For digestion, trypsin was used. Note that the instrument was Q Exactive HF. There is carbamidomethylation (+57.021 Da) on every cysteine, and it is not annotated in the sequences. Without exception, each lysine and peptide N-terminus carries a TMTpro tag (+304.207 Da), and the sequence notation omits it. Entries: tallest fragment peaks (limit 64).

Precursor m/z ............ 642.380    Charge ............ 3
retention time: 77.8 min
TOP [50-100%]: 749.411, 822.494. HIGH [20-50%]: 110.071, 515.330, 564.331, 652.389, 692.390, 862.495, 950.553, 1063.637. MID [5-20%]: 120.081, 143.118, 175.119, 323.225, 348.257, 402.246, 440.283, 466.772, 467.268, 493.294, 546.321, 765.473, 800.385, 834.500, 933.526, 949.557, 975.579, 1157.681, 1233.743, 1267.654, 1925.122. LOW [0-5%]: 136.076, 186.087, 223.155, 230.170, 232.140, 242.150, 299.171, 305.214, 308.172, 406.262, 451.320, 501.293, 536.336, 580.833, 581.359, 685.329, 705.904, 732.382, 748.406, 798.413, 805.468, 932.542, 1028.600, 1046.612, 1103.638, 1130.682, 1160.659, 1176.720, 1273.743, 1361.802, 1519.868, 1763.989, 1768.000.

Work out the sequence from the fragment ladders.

The precursor m/z of 642.380 at charge 3+ translates to a neutral mass of 1924.118 Da.

Stepping through the y ions from the C-terminus, beginning from water plus a proton (19.018):
y1 175.119: +156.101 = R
y2 232.140: +57.021 = G
y4 402.246: +170.106 = a gap that could be A + V, or G + L/I
y5 515.330: +113.084 = L/I
y6 652.389: +137.059 = H
y7 765.473: +113.084 = L/I
y8 822.494: +57.021 = G
y9 950.553: +128.059 = Q
y10 1063.637: +113.084 = L/I
y11 1176.720: +113.083 = L/I
y12 1233.743: +57.023 = G
y13 1361.802: +128.059 = Q
y15 1519.868: +158.066 = a gap that could be A + S, or G + T
From the last y ion to the intact peptide (MH+): 405.26 = T with the terminal +304.21

b series, reading in from the N-terminus, initial value a proton (1.007):
b1 406.262: +405.255 = T with the terminal +304.21
b2 493.294: +87.032 = S
b3 564.331: +71.037 = A
b4 692.390: +128.059 = Q
b5 749.411: +57.021 = G
b6 862.495: +113.084 = L/I
b7 975.579: +113.084 = L/I
b8 1103.638: +128.059 = Q
b9 1160.659: +57.021 = G
b10 1273.743: +113.084 = L/I

Putting the steps together: TSAQGLLQGLHL[170.106 Da]GR. This is not a full sequence. Mass does not tell L from I, so L stands for either.

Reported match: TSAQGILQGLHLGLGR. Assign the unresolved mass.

- GL: calculated 170.106, observed 170.106
The whole peptide comes to 1924.118 Da, against 1924.118 measured.

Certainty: near certain, 99%
Peak identities: 110.071 is imm H | 175.119 is y1 | 186.087 is int(QG) | 232.140 is y2 | 242.150 is int(LQ) | 299.171 is int(QGI) | 305.214 is cleaved tag | 308.172 is int(GLH) | 402.246 is y4 | 406.262 is b1 | 467.268 is y9-NH3 2+ | 493.294 is b2 | 515.330 is y5 | 536.336 is a3 | 546.321 is b3-H2O | 564.331 is b3 | 652.389 is y6 | 692.390 is b4 | 705.904 is b11 2+ | 732.382 is b5-NH3 | 749.411 is b5 | 765.473 is y7 | 805.468 is y8-NH3 | 822.494 is y8 | 834.500 is a6 | 862.495 is b6 | 933.526 is y9-NH3 | 950.553 is y9 | 975.579 is b7 | 1046.612 is y10-NH3 | 1063.637 is y10 | 1103.638 is b8 | 1160.659 is b9 | 1176.720 is y11 | 1233.743 is y12 | 1273.743 is b10 | 1361.802 is y13 | 1519.868 is y15 | 1925.122 is p